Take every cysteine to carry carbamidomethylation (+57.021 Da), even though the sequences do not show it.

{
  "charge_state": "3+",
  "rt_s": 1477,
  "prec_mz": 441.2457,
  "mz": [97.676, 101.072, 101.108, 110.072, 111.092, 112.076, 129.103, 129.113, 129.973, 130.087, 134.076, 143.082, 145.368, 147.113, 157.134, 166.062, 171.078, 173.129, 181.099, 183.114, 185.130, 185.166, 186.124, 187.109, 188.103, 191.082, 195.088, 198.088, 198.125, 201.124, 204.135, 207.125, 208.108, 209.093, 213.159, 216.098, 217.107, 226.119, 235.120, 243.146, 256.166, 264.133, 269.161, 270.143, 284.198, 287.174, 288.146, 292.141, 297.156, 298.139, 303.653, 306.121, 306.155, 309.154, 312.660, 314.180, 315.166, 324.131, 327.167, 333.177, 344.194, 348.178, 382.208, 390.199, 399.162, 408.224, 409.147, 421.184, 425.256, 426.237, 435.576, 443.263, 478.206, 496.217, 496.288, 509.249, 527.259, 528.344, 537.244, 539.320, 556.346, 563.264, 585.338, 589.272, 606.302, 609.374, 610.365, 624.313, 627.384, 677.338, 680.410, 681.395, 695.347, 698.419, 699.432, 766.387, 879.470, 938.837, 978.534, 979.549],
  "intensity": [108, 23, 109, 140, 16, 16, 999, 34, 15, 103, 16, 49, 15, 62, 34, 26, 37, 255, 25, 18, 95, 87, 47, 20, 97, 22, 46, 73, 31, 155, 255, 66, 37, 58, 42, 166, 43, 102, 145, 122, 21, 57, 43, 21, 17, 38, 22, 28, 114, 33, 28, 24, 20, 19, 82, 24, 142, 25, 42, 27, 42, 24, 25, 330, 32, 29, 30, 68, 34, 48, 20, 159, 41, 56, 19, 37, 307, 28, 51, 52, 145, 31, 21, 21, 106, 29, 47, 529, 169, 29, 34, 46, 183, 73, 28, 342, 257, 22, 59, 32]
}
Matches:
1) KNTVIAAPHGEGK [99%]
Mods: none
Elemental formula: C57H96N18O18
Calculated monoisotopic mass: 1320.7150 Da
Precursor error: +0.2 ppm
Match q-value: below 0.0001
Protein: Dead/DEAH box helicase-like protein (LtaPh_0908600, A0A640KF27)
Position in protein: 150-162
Protein's organism: Leishmania tarentolae
Observed mass: 1320.715 Da
Matched peaks: 101.108 = a1, 110.072 = imm. H, 129.103 = y1-H2O, 130.087 = y1-NH3, 143.082 = int(AA), 147.113 = y1, 157.134 = int(IA-CO), 173.129 = int(TV-CO), 183.114 = int(TV-H2O), 185.130 = int(IA), 185.166 = int(VI-CO), 186.124 = y2-H2O, 187.109 = y2-NH3, 188.103 = int(NT-CO), 195.088 = int(HG), 198.088 = int(NT-H2O), 201.124 = int(TV), 204.135 = y2, 207.125 = int(PH-CO), 213.159 = int(VI), 216.098 = int(NT), 226.119 = b2-NH3, 235.120 = int(PH), 243.146 = b2, 256.166 = int(IAA), 264.133 = y5(2+), 284.198 = int(VIA), 292.141 = int(PHG), 303.653 = y6-H2O(2+), 306.121 = int(HGE-H2O), 306.155 = int(APH), 312.660 = y6(2+), 315.166 = y3-H2O, 324.131 = int(HGE), 327.167 = b3-NH3, 333.177 = y3, 344.194 = b3, 348.178 = y7(2+), 390.199 = y4, 421.184 = int(PHGE), 425.256 = b4-H2O, 426.237 = b4-NH3, 435.576 = p-NH3(3+), 443.263 = b4, 478.206 = int(PHGEG), 509.249 = y5-H2O, 527.259 = y5, 539.320 = b5-NH3, 556.346 = b5, 606.302 = y6-H2O, 609.374 = b6-H2O, 624.313 = y6, 627.384 = b6, 677.338 = y7-H2O, 680.410 = b7-H2O, 681.395 = b7-NH3, 695.347 = y7, 698.419 = b7, 766.387 = y8, 879.470 = y9, 978.534 = y10

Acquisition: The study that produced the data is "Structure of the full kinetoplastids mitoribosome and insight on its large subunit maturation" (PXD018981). The study's record names Leishmania tarentolae and Trypanosoma cruzi cruzi. Digestion of the proteins employed trypsin. Measured on Q Exactive (HCD).